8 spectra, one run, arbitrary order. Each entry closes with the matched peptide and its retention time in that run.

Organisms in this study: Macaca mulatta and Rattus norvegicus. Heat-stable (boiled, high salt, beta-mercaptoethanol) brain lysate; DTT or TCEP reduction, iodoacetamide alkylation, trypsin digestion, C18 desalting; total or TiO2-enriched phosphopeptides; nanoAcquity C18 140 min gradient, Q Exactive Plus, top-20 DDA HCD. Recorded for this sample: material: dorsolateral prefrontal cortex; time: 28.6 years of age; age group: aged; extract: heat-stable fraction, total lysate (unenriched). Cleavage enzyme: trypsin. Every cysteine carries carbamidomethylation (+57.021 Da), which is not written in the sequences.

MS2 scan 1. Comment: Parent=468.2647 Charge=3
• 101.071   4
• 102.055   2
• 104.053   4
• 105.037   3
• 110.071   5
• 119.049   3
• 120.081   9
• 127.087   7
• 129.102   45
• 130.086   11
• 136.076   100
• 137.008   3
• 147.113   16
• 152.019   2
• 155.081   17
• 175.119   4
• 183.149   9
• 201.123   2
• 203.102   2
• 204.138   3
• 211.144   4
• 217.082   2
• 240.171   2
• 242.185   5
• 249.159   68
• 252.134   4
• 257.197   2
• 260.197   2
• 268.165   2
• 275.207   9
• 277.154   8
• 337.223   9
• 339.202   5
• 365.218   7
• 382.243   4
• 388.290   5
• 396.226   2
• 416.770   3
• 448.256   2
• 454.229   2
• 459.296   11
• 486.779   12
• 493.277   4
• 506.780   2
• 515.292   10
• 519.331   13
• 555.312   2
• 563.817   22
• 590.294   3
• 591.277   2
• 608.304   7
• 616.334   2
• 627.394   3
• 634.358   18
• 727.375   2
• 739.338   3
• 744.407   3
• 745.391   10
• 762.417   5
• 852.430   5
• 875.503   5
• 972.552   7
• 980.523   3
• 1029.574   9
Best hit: YLPGPLQDMLKK 0.99
Fragment matches:
  147.113 y1
  275.207 y2
  388.290 y3
  519.331 y4
  634.358 y5
  762.417 y6
  875.503 y7
  972.552 y8
  486.779 y8(2+)
  1029.574 y9
  515.292 y9(2+)
  563.817 y10(2+)
  277.154 b2
  129.102 y1-H2O
  130.086 y1-NH3
  257.197 y2-H2O
  744.407 y6-H2O
  745.391 y6-NH3
  506.780 y9-NH3(2+)
  249.159 a2
  127.087 internal-PG-CO
  155.081 internal-PG
  183.149 internal-LP-CO
  211.144 internal-LP
  242.185 internal-LK
  252.134 internal-PGP
  268.165 internal-LPG
  339.202 internal-PLQ
  365.218 internal-LPGP
  396.226 internal-GPLQ
  454.229 internal-PLQD
  493.277 internal-PGPLQ
  608.304 internal-PGPLQD
  101.071 imm. Q
  104.053 imm. M
  136.076 imm. Y
Eluted at 119.7 min

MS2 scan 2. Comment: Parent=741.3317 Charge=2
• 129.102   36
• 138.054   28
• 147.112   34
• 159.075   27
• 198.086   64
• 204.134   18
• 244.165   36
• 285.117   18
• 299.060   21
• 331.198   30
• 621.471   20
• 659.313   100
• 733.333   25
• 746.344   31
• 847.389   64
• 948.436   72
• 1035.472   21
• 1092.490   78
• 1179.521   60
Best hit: GSASSGSTTSPACSPK 0.99
Fragment matches:
  147.112 y1
  244.165 y2
  331.198 y3
  659.313 y6
  746.344 y7
  847.389 y8
  948.436 y9
  1035.472 y10
  1092.490 y11
  1179.521 y12
  129.102 y1-H2O
  198.086 b3-H2O
  285.117 b4-H2O
  159.075 internal-SA
Eluted at 28.8 min

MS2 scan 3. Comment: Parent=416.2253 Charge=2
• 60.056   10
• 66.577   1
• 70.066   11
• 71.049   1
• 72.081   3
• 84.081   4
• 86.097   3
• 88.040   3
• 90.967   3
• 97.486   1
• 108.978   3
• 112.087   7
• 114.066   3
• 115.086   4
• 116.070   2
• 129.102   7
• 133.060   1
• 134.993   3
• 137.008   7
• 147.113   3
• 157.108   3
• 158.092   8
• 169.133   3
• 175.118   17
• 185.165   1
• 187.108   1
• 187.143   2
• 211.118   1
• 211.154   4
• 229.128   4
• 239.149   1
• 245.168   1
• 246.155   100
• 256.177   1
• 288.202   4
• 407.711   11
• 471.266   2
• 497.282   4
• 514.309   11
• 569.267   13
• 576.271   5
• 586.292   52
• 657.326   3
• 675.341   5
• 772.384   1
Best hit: RVTNDAR 0.99
Fragment matches:
  175.118 y1
  246.155 y2
  576.271 y5
  675.341 y6
  256.177 b2
  471.266 b4
  586.292 b5
  657.326 b6
  157.108 y1-H2O
  158.092 y1-NH3
  229.128 y2-NH3
  239.149 b2-NH3
  569.267 b5-NH3
  407.711 p-NH3(2+)
  72.081 imm. V
  88.040 imm. D
  112.087 imm. R-NH3
Eluted at 24.2 min

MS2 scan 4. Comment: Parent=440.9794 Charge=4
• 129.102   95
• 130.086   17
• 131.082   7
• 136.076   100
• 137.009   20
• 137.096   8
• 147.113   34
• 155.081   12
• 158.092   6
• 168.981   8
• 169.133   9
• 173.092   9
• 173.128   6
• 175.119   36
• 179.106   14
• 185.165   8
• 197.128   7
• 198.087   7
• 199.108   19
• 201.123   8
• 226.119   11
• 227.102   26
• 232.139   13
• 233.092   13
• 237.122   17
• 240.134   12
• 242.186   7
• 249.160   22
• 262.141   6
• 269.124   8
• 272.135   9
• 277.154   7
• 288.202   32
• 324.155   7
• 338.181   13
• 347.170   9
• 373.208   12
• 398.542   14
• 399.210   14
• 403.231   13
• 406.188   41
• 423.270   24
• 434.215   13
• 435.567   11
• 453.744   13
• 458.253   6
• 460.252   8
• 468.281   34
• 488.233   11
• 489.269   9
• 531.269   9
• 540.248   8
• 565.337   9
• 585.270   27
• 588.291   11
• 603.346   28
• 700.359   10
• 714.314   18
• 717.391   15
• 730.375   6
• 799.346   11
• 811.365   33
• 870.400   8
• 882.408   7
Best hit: KIPEPVQSAPEGESHR 0.99
Fragment matches:
  175.119 y1
  399.210 y3
  585.270 y5
  714.314 y6
  811.365 y7
  406.188 y7(2+)
  882.408 y8
  242.186 b2
  468.281 b4
  565.337 b5
  158.092 y1-NH3
  540.248 y10-H2O(2+)
  324.155 internal-PEP
Eluted at 64.8 min

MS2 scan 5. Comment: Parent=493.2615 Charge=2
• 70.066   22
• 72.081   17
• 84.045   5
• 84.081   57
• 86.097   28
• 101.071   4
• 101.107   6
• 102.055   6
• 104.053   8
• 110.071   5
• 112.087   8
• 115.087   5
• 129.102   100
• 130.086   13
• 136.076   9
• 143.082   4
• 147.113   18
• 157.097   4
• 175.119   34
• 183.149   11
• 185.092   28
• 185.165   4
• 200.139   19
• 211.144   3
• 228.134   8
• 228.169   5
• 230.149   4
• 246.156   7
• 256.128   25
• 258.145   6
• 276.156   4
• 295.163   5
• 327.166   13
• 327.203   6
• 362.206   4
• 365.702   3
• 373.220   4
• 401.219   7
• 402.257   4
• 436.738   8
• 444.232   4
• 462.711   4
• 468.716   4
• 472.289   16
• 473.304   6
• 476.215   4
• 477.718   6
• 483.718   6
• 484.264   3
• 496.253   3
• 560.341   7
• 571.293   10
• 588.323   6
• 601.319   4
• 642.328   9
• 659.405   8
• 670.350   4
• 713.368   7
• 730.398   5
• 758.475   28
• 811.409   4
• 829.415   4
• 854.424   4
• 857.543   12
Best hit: (+42.01)-AAAAAGEARR 0.99
Fragment matches:
  175.119 y1
  402.257 y3
  588.323 y5
  730.398 y7
  365.702 y7(2+)
  401.219 y8(2+)
  436.738 y9(2+)
  185.092 b2
  256.128 b3
  327.166 b4
  811.409 b9
  571.293 y5-NH3
  642.328 y6-NH3
  713.368 y7-NH3
  157.097 a2
  228.134 a3
  484.264 p-H2O(2+)
  84.045 imm. E-H2O
  102.055 imm. E
  112.087 imm. R-NH3
Likely also present: KVVVSPTKK [z=2] - y1 147.113, b2 228.169, y5 560.341, y6 659.405, y7 758.475, y8 857.543
Eluted at 39.4 min

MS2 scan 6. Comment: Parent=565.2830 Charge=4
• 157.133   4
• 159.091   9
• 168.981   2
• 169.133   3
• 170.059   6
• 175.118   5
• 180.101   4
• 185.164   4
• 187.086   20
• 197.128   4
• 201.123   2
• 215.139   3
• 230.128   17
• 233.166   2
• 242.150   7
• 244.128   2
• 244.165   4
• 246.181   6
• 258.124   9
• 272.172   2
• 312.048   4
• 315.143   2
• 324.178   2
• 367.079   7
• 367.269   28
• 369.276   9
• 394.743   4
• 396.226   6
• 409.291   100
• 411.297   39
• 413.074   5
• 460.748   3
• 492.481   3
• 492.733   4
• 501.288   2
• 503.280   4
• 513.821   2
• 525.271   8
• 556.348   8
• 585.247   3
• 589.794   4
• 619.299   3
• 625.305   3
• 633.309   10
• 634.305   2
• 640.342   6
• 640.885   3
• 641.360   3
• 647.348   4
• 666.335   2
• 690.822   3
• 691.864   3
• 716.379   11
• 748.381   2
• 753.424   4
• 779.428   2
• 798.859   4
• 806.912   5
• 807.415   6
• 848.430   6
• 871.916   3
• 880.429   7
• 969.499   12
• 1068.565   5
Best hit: AWGAIM(+15.99)TEADKVSELHQEVK 0.99
Fragment matches:
  246.181 y2
  503.280 y4
  640.342 y5
  753.424 y6
  969.499 y8
  1068.565 y9
  691.864 y12(2+)
  806.912 y14(2+)
  880.429 y15(2+)
  258.124 b2
  315.143 b3
  647.348 y11-H2O(2+)
  848.430 y15-CH4SO(2+)
  871.916 y15-NH3(2+)
  230.128 a2
  242.150 internal-GAI
  159.091 imm. W
  807.415 y14(2+) M+1
Eluted at 133.9 min

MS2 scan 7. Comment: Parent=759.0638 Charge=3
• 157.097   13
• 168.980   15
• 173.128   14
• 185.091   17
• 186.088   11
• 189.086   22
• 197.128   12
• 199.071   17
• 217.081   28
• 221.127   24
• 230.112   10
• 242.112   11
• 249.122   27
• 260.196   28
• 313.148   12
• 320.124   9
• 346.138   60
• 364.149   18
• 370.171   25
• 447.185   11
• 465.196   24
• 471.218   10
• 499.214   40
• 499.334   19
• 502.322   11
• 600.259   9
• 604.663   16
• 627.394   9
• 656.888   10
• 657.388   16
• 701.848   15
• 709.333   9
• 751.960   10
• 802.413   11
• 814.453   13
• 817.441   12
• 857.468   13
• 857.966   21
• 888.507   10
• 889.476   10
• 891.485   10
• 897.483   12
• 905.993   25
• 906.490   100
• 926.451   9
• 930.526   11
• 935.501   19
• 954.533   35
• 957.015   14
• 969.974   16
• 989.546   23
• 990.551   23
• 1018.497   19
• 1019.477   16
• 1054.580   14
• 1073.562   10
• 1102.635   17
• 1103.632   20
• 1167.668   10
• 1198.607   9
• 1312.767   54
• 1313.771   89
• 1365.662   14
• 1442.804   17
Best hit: DTFTPSGQEPILTEKELELK 0.99
Fragment matches:
  260.196 y2
  502.322 y4
  888.507 y7
  989.546 y8
  1102.635 y9
  1312.767 y11
  656.888 y11(2+)
  857.468 y15(2+)
  905.993 y16(2+)
  217.081 b2
  364.149 b3
  465.196 b4
  897.483 y16-NH3(2+)
  199.071 b2-H2O
  346.138 b3-H2O
  447.185 b4-H2O
  189.086 a2
  242.112 internal-PSG
  370.171 internal-PSGQ
  499.214 internal-PSGQE
  657.388 y11(2+) M+1
  857.966 y15(2+) M+1
  990.551 y8 M+1
  1103.632 y9 M+1
Eluted at 126.6 min

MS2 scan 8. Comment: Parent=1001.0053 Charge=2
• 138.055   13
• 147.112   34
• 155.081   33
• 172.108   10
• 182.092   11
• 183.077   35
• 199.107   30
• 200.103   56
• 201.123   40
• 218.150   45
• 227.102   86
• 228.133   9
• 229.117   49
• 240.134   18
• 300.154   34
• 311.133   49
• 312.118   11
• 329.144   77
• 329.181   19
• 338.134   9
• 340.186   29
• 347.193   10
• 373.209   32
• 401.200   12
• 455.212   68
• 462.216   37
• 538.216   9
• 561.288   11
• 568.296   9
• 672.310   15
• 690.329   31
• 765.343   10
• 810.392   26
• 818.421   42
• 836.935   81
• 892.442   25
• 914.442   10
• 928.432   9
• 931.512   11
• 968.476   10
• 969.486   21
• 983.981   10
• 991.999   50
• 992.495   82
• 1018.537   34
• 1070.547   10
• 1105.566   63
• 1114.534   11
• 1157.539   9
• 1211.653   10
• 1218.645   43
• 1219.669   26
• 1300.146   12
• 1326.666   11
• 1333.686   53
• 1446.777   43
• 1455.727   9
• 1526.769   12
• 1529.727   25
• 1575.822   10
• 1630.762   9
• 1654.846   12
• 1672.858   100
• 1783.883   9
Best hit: QAEPELDLSSIKEVDEAK 0.99
Fragment matches:
  147.112 y1
  218.150 y2
  347.193 y3
  462.216 y4
  561.288 y5
  690.329 y6
  818.421 y7
  931.512 y8
  1018.537 y9
  1105.566 y10
  1218.645 y11
  1333.686 y12
  1446.777 y13
  1575.822 y14
  1672.858 y15
  836.935 y15(2+)
  200.103 b2
  329.144 b3
  1654.846 b15
  1783.883 b16
  892.442 b16(2+)
  201.123 y2-NH3
  329.181 y3-H2O
  672.310 y6-H2O
  182.092 b2-H2O
  183.077 b2-NH3
  311.133 b3-H2O
  312.118 b3-NH3
  538.216 b5-NH3
  765.343 b7-H2O
  172.108 a2
  991.999 p-H2O(2+)
  992.495 p-NH3(2+)
  199.107 internal-EP-CO
  227.102 internal-EP
  229.117 internal-LD
  340.186 internal-PEL
  455.212 internal-PELD
  568.296 internal-PELDL
Eluted at 111.5 min